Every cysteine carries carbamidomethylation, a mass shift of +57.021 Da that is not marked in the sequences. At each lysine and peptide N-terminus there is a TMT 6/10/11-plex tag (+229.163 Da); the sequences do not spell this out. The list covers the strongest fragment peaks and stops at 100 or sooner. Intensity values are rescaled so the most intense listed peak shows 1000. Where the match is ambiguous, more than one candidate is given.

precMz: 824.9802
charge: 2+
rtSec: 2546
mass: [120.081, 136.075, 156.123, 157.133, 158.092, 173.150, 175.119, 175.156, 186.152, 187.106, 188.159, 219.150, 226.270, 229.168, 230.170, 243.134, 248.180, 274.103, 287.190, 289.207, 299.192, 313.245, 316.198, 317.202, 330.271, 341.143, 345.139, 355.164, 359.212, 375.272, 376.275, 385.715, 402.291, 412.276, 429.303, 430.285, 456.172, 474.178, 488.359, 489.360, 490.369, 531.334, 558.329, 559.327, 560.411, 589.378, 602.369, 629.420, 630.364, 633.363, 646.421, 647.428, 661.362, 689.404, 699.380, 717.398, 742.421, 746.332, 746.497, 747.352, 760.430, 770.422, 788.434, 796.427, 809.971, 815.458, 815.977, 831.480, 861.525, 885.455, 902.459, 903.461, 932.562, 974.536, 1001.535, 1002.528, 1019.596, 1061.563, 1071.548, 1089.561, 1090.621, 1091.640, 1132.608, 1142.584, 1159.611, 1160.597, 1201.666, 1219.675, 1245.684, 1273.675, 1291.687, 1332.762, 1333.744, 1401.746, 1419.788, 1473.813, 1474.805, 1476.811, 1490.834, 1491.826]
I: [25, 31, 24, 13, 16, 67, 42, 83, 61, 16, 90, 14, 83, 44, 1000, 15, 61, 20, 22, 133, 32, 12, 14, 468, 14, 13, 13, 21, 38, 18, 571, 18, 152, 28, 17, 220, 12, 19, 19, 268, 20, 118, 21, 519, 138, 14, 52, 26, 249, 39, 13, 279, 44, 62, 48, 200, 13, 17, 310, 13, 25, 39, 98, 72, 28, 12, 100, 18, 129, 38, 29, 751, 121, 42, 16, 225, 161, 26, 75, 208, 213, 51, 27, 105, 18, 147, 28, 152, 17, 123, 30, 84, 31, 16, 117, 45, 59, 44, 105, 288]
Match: SIEASADVSALK
Match probability: 99%
Formula: C66[13C]8H127N15[15N]2O24 | Intensity explained: 77% | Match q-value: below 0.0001 | Taxon: Homo sapiens | Order not shown by the fragments: none
Fragment ions: 187.106 int. VS | 230.170 tag ion | 243.134 int. IE | 274.103 int. SAD | 289.207 a1 | 317.202 b1 | 345.139 int. ASAD | 376.275 y1 | 402.291 a2 | 412.276 b2-H2O | 430.285 b2 | 489.360 y2 | 531.334 a3 | 559.327 b3 | 602.369 a4 | 629.420 y4-H2O | 630.364 b4 | 647.428 y4 | 689.404 a5 | 699.380 b5-H2O | 717.398 b5 | 746.497 y5 | 770.422 b6-H2O | 788.434 b6 | 815.977 prec-H2O++ | 861.525 y6 | 885.455 b7-H2O | 903.461 b7 | 932.562 y7 | 974.536 a8 | 1002.528 b8 | 1019.596 y8 | 1061.563 a9 | 1071.548 b9-H2O | 1089.561 b9 | 1090.621 y9 | 1132.608 a10 | 1142.584 b10-H2O | 1160.597 b10 | 1201.666 y10-H2O | 1219.675 y10 | 1245.684 a11 | 1273.675 b11 | 1332.762 y11

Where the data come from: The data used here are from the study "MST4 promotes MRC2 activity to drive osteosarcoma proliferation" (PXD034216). The sample was obtained from Homo sapiens. Experimental condition: strain: SaOS-2; material: osteosarcoma cells; tmt mix: MST4 overexpression and empty vector control, three replicates each. The proteins underwent trypsin digestion. Mass spectrometer Orbitrap Fusion, fragmentation HCD.